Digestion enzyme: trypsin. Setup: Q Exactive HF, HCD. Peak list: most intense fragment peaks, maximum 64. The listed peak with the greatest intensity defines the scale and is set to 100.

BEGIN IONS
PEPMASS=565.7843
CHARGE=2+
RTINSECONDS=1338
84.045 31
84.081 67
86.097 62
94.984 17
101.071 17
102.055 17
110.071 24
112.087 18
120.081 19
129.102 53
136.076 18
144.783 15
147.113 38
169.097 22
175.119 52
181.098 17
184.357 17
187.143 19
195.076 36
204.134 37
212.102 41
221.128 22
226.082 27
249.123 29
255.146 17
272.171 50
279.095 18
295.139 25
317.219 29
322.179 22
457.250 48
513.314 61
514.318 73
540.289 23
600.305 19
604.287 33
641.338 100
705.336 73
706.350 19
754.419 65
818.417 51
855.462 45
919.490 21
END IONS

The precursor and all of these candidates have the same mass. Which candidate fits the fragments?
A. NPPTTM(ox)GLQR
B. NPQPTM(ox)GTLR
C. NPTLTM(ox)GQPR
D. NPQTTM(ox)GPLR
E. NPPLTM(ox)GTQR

C = NPTLTM(ox)GQPR.

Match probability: 99%
Labelled peaks:
y6-CH4SO: 641.338
y6: 705.336
y7-CH4SO: 754.419
immonium L/I: 86.097
y1: 175.119
y7: 818.417
y2: 272.171
y4: 457.250
y8-CH4SO: 855.462
b2: 212.102
b2-NH3: 195.076
y5: 604.287
immonium Q-NH3: 84.045
b3-H2O: 295.139
y5-CH4SO: 540.289
immonium R-NH3: 112.087
y2-NH3: 255.146
immonium Q: 101.071